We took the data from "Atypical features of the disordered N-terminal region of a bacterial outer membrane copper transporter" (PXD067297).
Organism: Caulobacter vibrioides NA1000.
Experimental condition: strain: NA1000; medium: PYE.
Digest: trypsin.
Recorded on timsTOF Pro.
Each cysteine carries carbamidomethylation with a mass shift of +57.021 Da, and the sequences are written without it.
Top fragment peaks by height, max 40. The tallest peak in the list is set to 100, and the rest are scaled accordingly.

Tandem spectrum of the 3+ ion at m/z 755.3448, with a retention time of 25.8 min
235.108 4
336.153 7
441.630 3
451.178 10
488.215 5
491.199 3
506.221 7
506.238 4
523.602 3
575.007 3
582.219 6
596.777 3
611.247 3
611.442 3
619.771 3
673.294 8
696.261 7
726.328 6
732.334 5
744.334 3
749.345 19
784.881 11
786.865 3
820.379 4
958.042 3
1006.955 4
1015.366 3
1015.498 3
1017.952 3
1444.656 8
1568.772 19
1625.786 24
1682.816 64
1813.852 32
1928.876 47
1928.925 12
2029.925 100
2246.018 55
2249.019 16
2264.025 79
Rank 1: AYTDMGGPSGVTHAVAGDDSTVR
Confidence in the match: very likely
Modified residues: none
Molecular formula: C93H146N28O36S
Calculated mass: 2263.0175 Da
Explained intensity: 76%
Bond coverage: 10 of 22
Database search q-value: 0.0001
Source protein: Pilus assembly protein CpaB (cpaB, A0A0H3CC71)
Location: 261-283
Species: Caulobacter vibrioides
Measured neutral mass: 2263.013 Da
Residues the ladder does not order: A1-Y2, P8-A14, D18-R23
Annotated peaks: 235.108 = b2, 336.153 = b3, 451.178 = b4, 582.219 = b5, 673.294 = b14++, 696.261 = b7, 749.345 = y7, 784.881 = y16++, 786.865 = b17++, 820.379 = y8, 1006.955 = y21-NH3++, 1444.656 = b15, 1568.772 = y16, 1625.786 = y17, 1682.816 = y18, 1813.852 = y19, 1928.876 = y20, 2029.925 = y21, 2264.025 = p